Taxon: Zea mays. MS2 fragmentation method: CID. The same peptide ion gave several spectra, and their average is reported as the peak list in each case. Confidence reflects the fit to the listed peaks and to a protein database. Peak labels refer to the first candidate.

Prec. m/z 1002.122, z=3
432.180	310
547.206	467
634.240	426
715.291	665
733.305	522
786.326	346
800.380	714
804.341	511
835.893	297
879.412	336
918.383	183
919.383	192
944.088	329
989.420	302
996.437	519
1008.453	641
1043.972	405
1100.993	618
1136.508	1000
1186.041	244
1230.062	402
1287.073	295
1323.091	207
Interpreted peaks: 800.380: y17 2+; 835.893: y18 2+; 879.412: y19 2+; 1008.453: y21 2+; 1043.972: y22 2+; 1100.993: y23 2+; 1136.508: y24 2+; 1186.041: y25 2+; 1287.073: y27 2+; 944.088: y29 3+; 432.180: b4; 547.206: b5; 634.240: b6; 733.305: b7; 804.341: b8; 918.383: b9; 989.420: b10; 715.291: b7-H2O; 786.326: b8-H2O; 996.437: p-NH3 3+; 919.383: b9 13C
Best match: SSWADSVANAEESAPATAAAN[+0.9840]GSVATHSTSR - 90%
Modifications: deamidation on N21
Chemical formula: C122H190N38O51
Share of listed intensity explained: 94%
Order not fixed by the main ion series: W3-A4, P15-R31